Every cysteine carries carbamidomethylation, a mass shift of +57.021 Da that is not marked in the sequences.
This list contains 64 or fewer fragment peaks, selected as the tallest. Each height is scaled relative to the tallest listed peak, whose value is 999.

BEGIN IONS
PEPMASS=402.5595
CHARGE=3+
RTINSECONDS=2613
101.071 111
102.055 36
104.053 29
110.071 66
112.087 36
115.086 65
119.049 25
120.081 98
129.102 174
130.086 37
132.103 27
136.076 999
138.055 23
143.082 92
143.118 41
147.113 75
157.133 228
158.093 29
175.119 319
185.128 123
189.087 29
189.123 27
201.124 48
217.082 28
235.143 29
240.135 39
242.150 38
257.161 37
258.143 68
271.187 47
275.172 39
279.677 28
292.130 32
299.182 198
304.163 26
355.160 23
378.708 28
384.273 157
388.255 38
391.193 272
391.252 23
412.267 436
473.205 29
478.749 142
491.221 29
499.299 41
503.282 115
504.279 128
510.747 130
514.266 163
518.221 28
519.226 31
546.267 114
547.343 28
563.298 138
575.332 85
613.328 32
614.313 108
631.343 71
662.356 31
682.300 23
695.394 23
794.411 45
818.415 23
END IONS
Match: RAAIYQDIQK
Probability correct: 0.99
Molecular formula: C53H88N16O16; Calculated mass: 1204.6564 Da; Precursor mass error: +0.2 ppm; Intensity explained: 60%; Backbone bonds with an ion: 7 of 9; Measured neutral mass: 1204.657 Da
Peak assignments: 147.11 is y1, 275.17 is y2, 388.26 is y3, 503.28 is y4, 631.34 is y5, 794.41 is y6, 299.18 is b3, 412.27 is b4, 575.33 is b5, 818.42 is b7, 129.10 is y1-H2O, 130.09 is y1-NH3, 257.16 is y2-H2O, 258.14 is y2-NH3, 613.33 is y5-H2O, 614.31 is y5-NH3, 271.19 is a3, 384.27 is a4, 115.09 is internal AA-CO, 143.08 is internal AA, 157.13 is internal AI-CO, 185.13 is internal AI, 242.15 is internal IQ, 292.13 is internal YQ, 101.07 is Q immonium, 112.09 is R-NH3 immonium, 136.08 is Y immonium

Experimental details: The digestion used trypsin. The mass spectrometer used was Orbitrap Exploris 480, with HCD as the fragmentation method.